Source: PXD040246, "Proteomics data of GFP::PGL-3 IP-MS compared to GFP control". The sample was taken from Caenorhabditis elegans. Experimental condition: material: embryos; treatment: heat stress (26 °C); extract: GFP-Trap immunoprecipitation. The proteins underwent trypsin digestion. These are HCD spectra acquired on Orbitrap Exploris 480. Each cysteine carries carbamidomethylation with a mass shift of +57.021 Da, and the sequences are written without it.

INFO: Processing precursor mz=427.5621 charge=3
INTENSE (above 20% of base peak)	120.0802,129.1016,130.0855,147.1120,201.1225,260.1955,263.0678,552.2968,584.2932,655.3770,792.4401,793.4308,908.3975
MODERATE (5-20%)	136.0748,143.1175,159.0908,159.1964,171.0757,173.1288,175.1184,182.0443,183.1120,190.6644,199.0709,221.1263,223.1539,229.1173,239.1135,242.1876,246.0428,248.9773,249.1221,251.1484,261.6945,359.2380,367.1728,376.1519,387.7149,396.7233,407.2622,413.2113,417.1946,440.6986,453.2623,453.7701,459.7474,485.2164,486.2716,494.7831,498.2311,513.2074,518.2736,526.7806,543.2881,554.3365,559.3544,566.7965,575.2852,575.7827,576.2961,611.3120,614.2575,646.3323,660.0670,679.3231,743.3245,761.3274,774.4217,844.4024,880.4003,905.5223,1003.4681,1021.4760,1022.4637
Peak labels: y1 +K 147.1120, y2 +L 260.1955, y3 +F 407.2622, y4 +F 554.3365, y5 +T 655.3770, y6 +H 792.4401, y6(2+) 396.7233, y7 +L 905.5223, y7(2+) 453.2623, y8(2+) +M[+15.9949] 526.7806, y9(2+) +D 584.2932, b2 +LD 229.1173, b3 +M[+15.9949] 376.1519, b8 1021.4760, y1-18 129.1016, y1-17 130.0855, y6-18 774.4217, y6-18(2+) 387.7149, y8-64(2+) 494.7831, y9-64(2+) 552.2968, y9-18(2+) 575.2852, y9-17(2+) 575.7827, b8-18 1003.4681, a2 201.1225, int TF-28 221.1263, int LH-28 223.1539, int HT 239.1135, int TF 249.1221, int LH 251.1484, int DM[+15.9949] 263.0678, int DM[+15.9949]LH 513.2074, immonium F 120.0802
Hits:
1) LDM[+15.9949]LHTFFLK, probability 99%
Mods: oxidation on M3 | Chemical formula: C61H93N13O15S | Precursor error: +0.8 ppm | Explained intensity: 66% | Species: Caenorhabditis elegans | Order taken from the database: none